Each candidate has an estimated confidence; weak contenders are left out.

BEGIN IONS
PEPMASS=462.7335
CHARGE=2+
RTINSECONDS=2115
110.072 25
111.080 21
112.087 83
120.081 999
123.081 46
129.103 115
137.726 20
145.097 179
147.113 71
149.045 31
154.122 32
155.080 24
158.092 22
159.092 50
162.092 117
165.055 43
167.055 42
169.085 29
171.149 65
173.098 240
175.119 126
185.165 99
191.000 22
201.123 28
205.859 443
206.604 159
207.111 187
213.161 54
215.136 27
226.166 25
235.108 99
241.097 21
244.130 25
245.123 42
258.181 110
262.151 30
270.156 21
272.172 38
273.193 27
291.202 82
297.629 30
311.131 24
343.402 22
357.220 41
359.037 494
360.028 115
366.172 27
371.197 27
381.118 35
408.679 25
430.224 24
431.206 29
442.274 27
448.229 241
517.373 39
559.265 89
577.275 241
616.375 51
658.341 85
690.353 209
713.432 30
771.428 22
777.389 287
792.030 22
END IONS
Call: FSIEWSR (confidence 0.99)
Chemical formula: C43H61N11O12
Error: +2.5 ppm
Share of listed intensity explained: 45%
Protein: Beta-glucosidase (PF0442, E7FI48)
Location: 69-75
Species: Pyrococcus furiosus
Measured neutral mass: 923.452 Da
Order not shown by the fragments: none
Annotated peaks: 112.087 -> imm(R-NH3) | 120.081 -> imm(F) | 158.092 -> y(1)-NH3 | 159.092 -> imm(W) | 175.119 -> y(1) | 201.123 -> int(SI) | 207.111 -> a(2) | 235.108 -> b(2) | 245.123 -> y(2)-NH3 | 262.151 -> y(2) | 431.206 -> y(3)-NH3 | 448.229 -> y(3) | 559.265 -> y(4)-H2O | 577.275 -> y(4) | 690.353 -> y(5) | 777.389 -> y(6)

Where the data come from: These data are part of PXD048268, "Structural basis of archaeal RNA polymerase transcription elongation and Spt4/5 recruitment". In terms of species, the sample is from Pyrococcus furiosus. The sample: strain: HisOnly; material: His-tag affinity eluate from cell lysate; genotype: plasmid expressing 6xHis-tag only; treatment: pulldown bait: His-tag only (control); time: 12 hours growth; medium: half-strength SME with yeast extract, peptone, pyruvate; setting: 95 °C, anaerobic. Protein digestion was performed with trypsin. Instrument: Q Exactive HF.